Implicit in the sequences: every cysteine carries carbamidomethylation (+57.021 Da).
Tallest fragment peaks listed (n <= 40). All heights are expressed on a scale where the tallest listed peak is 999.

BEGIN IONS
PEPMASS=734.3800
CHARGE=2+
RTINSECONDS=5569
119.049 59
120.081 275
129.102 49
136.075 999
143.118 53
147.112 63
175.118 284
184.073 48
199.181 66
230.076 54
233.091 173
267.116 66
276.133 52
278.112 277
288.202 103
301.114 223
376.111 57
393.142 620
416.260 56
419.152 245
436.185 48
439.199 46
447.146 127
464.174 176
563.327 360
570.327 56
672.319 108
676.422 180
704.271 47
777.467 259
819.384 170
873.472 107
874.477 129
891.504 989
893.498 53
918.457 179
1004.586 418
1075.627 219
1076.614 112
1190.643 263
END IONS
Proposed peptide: YNDAINTIFQLR (high)
Formula: C66H102N18O20; Mass error: -4.3 ppm; Source protein: SWI5-dependent HO expression protein 4 (SHE4, P51534); Location: 36-47; Species: Saccharomyces cerevisiae
Assignments:
F immonium	120.08
Y immonium	136.08
y1+	175.12
internal-ND	230.08
internal-FQ	276.13
b2+	278.11
y2+	288.20
internal-NDA	301.11
b3-NH3+	376.11
b3+	393.14
y3+	416.26
b4-NH3+	447.15
b4+	464.17
y4+	563.33
y5+	676.42
y6+	777.47
y7-NH3+	874.48
y7+	891.50
y8+	1004.59
y9+	1075.63
y10+	1190.64

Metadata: Sample from Saccharomyces cerevisiae. Sample details: strain: S288c (ATCC 204508); material: tryptic digest of whole cells with spiked-in protein digests; spike-in mixture: sample 1. Enzyme: trypsin. Run on Q Exactive, fragmented with HCD.